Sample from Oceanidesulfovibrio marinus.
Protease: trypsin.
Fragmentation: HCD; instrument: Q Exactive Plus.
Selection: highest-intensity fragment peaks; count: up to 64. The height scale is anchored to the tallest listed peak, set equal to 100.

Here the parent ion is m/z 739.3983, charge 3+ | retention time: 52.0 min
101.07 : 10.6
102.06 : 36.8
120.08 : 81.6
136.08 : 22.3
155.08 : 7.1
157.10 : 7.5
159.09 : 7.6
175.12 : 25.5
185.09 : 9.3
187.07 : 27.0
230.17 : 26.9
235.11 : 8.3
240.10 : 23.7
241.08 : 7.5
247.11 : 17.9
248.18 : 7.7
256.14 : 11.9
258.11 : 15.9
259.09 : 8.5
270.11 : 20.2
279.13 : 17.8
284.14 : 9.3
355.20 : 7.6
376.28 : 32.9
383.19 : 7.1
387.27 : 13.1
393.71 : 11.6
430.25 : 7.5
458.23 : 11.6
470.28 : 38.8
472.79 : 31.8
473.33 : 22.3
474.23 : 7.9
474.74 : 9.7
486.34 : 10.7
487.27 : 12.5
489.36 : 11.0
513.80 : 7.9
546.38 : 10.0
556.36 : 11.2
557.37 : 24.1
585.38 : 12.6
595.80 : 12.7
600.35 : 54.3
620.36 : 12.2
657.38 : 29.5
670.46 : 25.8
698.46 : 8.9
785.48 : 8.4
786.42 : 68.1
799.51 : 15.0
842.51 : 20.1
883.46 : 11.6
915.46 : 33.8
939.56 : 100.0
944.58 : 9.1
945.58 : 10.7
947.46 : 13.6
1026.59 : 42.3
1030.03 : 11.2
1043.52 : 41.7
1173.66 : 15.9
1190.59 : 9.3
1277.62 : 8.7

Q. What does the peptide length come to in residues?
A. It contains 19 residues.

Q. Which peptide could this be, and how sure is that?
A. (+229.16)-AEGLGEEQFSPGDIAVLVR, secure, 99%

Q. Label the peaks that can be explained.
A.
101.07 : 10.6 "imm(Q)"
102.06 : 36.8 "imm(E)"
120.08 : 81.6 "imm(F)"
136.08 : 22.3 "unknown"
155.08 : 7.1 "int PG"
157.10 : 7.5 "int SP-CO"
159.09 : 7.6 "unknown"
175.12 : 25.5 "y(1)"
185.09 : 9.3 "int SP"
187.07 : 27.0 "int EG"
230.17 : 26.9 "whole tag"
235.11 : 8.3 "int FS"
240.10 : 23.7 "int EQ-H2O"
241.08 : 7.5 "int EE-H2O"
247.11 : 17.9 "unknown"
248.18 : 7.7 "unknown"
256.14 : 11.9 "unknown"
258.11 : 15.9 "int EQ"
259.09 : 8.5 "int EE"
270.11 : 20.2 "int PGD"
279.13 : 17.8 "unknown"
284.14 : 9.3 "unknown"
355.20 : 7.6 "unknown"
376.28 : 32.9 "unknown"
383.19 : 7.1 "int PGDI"
387.27 : 13.1 "y(3)"
393.71 : 11.6 "unknown"
430.25 : 7.5 "b(2)"
458.23 : 11.6 "unknown"
470.28 : 38.8 "y(9)++"
472.79 : 31.8 "unknown"
473.33 : 22.3 "unknown"
474.23 : 7.9 "unknown"
474.74 : 9.7 "unknown"
486.34 : 10.7 "y(4)"
487.27 : 12.5 "b(3)"
489.36 : 11.0 "unknown"
513.80 : 7.9 "y(10)++"
546.38 : 10.0 "unknown"
556.36 : 11.2 "unknown"
557.37 : 24.1 "y(5)"
585.38 : 12.6 "unknown"
595.80 : 12.7 "unknown"
600.35 : 54.3 "b(4)"
620.36 : 12.2 "unknown"
657.38 : 29.5 "b(5)"
670.46 : 25.8 "y(6)"
698.46 : 8.9 "unknown"
785.48 : 8.4 "y(7)"
786.42 : 68.1 "b(6)"
799.51 : 15.0 "unknown"
842.51 : 20.1 "y(8)"
883.46 : 11.6 "unknown"
915.46 : 33.8 "b(7)"
939.56 : 100.0 "y(9)"
944.58 : 9.1 "unknown"
945.58 : 10.7 "unknown"
947.46 : 13.6 "unknown"
1026.59 : 42.3 "y(10)"
1030.03 : 11.2 "unknown"
1043.52 : 41.7 "b(8)"
1173.66 : 15.9 "y(11)"
1190.59 : 9.3 "b(9)"
1277.62 : 8.7 "b(10)"